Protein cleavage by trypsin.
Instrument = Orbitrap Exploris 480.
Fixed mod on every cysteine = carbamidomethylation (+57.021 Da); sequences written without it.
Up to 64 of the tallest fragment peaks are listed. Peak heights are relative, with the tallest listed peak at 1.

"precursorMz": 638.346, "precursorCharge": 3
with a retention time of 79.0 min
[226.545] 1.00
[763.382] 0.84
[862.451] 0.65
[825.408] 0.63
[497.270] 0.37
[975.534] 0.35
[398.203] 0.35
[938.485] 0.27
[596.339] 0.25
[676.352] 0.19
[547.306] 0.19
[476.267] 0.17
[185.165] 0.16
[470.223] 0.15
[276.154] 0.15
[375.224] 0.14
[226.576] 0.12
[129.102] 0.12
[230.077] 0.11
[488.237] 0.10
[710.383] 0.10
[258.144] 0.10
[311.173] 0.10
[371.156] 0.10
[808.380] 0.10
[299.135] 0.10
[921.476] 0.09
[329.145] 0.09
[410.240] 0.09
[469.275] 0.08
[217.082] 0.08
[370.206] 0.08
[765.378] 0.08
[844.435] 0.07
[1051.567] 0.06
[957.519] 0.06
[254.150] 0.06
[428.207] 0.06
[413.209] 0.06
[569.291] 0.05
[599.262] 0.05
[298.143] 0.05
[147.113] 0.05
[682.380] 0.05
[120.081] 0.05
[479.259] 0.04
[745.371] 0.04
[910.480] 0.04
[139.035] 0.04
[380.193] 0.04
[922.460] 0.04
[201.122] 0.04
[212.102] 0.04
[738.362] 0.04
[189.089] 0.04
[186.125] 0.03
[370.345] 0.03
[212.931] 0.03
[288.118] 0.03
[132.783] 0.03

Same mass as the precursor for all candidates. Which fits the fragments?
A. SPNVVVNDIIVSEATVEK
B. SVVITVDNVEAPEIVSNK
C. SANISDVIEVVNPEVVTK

The answer is A.

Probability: 99%
Assigned peaks:
  147.113 y1
  276.154 y2
  375.224 y3
  476.267 y4
  547.306 y5
  676.352 y6
  763.382 y7
  862.451 y8
  975.534 y9
  299.135 b3
  398.203 b4
  497.270 b5
  596.339 b6
  710.383 b7
  825.408 b8
  938.485 b9
  1051.567 b10
  129.102 y1-H2O
  258.144 y2-H2O
  745.371 y7-H2O
  844.435 y8-H2O
  957.519 y9-H2O
  380.193 b4-H2O
  479.259 b5-H2O
  808.380 b8-NH3
  370.206 a4
  469.275 a5
  201.122 internal TV
  212.102 internal PN
  217.082 internal SE
  230.077 internal ND
  288.118 internal SEA
  311.173 internal PNV
  329.145 internal VND
  410.240 internal PNVV